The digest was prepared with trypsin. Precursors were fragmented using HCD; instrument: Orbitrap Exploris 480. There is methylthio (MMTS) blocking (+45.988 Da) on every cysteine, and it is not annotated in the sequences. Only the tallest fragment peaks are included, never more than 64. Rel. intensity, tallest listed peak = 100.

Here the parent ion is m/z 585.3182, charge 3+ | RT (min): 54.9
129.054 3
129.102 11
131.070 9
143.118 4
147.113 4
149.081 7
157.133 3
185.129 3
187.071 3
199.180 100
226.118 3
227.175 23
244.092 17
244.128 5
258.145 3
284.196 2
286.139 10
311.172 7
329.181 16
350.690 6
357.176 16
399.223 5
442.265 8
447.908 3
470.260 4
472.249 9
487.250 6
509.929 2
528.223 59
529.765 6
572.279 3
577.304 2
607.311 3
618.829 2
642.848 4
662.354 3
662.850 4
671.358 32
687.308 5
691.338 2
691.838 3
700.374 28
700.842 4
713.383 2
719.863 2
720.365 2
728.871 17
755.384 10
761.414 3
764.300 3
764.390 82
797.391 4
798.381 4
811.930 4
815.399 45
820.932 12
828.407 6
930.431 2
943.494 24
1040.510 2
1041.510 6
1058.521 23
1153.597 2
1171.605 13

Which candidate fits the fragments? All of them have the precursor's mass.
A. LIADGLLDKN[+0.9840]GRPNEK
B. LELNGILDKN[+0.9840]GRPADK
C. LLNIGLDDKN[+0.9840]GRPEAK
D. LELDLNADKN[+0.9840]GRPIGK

Answer: A (LIADGLLDKN[+0.9840]GRPNEK). The matched b and y ions number 18 for A, 4 for B, 5 for C and 2 for D.

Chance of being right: 99%
Interpreted peaks:
y1-H2O 129.10
y1 147.11
internal-IA-CO 157.13
internal-IA 185.13
internal-AD 187.07
a2 199.18
b2 227.18
internal-NE 244.09
y4 2+ 244.13
y2-H2O 258.15
internal-GLL 284.20
internal-DGL 286.14
y6 2+ 350.69
internal-IADG 357.18
internal-DGLL 399.22
a5 442.27
b5 470.26
y8 2+ 472.25
y4 487.25
y14 3+ 509.93
y9 2+ 529.77
y10-H2O 2+ 577.30
y11 2+ 642.85
y12-H2O 2+ 662.35
y12-NH3 2+ 662.85
y12 2+ 671.36
y6 700.37
y13-H2O 2+ 719.86
y13-NH3 2+ 720.37
y13 2+ 728.87
y14-H2O 2+ 755.38
y14 2+ 764.39
y7-H2O 797.39
y15-H2O 2+ 811.93
y7 815.40
y15 2+ 820.93
y8 943.49
y9-H2O 1040.51
y9 1058.52
y10-H2O 1153.60
y10 1171.61